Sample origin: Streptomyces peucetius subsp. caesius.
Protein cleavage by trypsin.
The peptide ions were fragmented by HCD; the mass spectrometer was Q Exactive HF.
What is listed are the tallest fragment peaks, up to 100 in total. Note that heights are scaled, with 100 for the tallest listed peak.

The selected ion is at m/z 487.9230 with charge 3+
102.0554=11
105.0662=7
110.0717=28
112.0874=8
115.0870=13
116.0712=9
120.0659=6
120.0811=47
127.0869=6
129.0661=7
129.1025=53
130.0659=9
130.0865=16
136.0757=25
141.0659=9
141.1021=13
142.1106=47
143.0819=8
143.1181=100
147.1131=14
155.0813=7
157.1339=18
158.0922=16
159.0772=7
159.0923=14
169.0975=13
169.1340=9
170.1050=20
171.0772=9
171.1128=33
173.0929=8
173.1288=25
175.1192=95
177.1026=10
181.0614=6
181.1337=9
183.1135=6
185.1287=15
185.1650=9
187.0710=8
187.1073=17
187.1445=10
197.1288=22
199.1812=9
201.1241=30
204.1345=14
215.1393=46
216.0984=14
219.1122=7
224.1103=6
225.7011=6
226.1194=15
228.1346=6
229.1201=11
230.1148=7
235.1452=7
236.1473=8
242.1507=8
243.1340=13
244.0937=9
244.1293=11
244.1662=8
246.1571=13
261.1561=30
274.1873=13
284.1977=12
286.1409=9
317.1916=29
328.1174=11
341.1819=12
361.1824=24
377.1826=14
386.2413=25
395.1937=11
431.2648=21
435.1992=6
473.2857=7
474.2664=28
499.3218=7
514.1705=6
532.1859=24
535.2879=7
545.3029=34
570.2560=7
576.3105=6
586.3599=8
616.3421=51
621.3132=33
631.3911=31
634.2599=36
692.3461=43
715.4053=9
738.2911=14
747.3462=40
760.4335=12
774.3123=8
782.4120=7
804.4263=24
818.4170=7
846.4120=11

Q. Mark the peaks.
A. {"y1+ +R": 175.1192, "y3+ +AD": 361.1824, "y4+ +L": 474.2664, "y5+ +A": 545.3029, "y6+ +A": 616.3421, "y7+ +V": 715.4053, "b5+": 634.2599, "b6+ +L": 747.3462, "b7+ +V": 846.4120, "y1-NH3+": 158.0922, "b7-CH4SO+": 782.4120, "a7+": 818.4170, "internal VAA": 242.1507, "internal LVA": 284.1977, "E immonium": 102.0554, "R-NH3 immonium": 112.0874}

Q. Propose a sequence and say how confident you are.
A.
1. M[Oxidation]NRSELVAALADR: 99%

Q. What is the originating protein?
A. HU family DNA-binding protein (OGH68_13450, A0ABY6I5X0), residues 1 to 13.

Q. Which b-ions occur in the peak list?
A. b5, b6 and b7.